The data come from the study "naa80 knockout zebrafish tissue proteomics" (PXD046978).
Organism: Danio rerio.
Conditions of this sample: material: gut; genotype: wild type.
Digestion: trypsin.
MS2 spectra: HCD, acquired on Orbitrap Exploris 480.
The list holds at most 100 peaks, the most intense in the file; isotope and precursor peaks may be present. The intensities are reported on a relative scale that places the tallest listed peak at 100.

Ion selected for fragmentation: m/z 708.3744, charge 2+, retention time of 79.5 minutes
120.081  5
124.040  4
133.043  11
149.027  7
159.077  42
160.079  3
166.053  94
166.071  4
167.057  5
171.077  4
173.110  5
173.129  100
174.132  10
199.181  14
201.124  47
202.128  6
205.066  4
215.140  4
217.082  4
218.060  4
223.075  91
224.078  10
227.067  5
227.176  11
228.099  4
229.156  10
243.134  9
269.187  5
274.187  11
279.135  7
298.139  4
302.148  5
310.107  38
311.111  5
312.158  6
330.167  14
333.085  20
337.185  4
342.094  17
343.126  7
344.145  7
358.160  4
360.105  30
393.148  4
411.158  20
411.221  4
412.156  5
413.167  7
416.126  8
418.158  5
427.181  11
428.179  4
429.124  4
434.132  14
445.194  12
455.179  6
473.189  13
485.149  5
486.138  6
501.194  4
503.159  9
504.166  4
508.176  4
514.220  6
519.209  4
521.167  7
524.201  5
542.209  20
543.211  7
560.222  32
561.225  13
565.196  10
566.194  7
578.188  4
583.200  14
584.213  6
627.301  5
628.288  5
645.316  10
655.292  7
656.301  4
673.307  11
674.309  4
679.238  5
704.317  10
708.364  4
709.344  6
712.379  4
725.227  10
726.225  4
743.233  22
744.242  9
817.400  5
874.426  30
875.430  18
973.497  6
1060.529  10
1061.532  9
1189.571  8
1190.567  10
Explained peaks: 274.187 is y2 +VR, 704.317 is y6, 817.400 is y7 +I, 874.426 is y8 +G, 973.497 is y9 +V, 1060.529 is y10 +S, 1189.571 is y11 +E, 227.176 is b2 +IL, 199.181 is a2, 875.430 is y8 isotope, 1061.532 is y10 isotope, 1190.567 is y11 isotope
Proposed peptide: ILESVGIEADDVR (90%)
Formula: C60H102N16O23
Monoisotopic mass: 1414.7304 Da
Precursor mass error: +2.7 ppm
Matched intensity: 12%
Bond coverage: 7 of 12
Species: Danio rerio